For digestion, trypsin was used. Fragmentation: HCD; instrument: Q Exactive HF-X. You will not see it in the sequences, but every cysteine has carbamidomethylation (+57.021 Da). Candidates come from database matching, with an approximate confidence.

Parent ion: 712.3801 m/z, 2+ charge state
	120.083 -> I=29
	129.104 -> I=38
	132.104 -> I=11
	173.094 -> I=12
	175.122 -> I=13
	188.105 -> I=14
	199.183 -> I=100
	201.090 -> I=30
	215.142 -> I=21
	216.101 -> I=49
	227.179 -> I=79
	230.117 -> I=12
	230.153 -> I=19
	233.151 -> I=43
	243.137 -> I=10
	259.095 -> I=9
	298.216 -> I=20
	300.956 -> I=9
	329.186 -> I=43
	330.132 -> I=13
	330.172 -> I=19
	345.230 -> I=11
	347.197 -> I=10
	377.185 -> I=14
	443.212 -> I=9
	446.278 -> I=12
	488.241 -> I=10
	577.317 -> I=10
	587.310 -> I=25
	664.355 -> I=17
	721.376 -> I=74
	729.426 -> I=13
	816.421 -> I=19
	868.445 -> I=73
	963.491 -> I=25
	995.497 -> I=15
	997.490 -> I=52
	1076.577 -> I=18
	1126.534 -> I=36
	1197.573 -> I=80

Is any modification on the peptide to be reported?
Negative.

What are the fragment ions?
175.122 -> y1+ +R, 345.230 -> y3+ +GI, 446.278 -> y4+ +T, 577.317 -> y5+ +M, 664.355 -> y6+ +S, 721.376 -> y7+ +G, 868.445 -> y8+ +F, 997.490 -> y9+ +E, 1126.534 -> y10+ +E, 1197.573 -> y11+ +A, 227.179 -> b2+ +LL, 298.216 -> b3+ +A, 199.183 -> a2+, 173.094 -> internal AE-CO, 201.090 -> internal AE, 259.095 -> internal EE, 330.132 -> internal AEE, 120.083 -> F immonium

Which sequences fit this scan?
LLAEEFGSMTGIR (prob. 90%)

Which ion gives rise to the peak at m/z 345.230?
m/z 345.230: y3+, the last 3 residues (GIR), charge 1+.

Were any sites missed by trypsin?
The peptide contains none.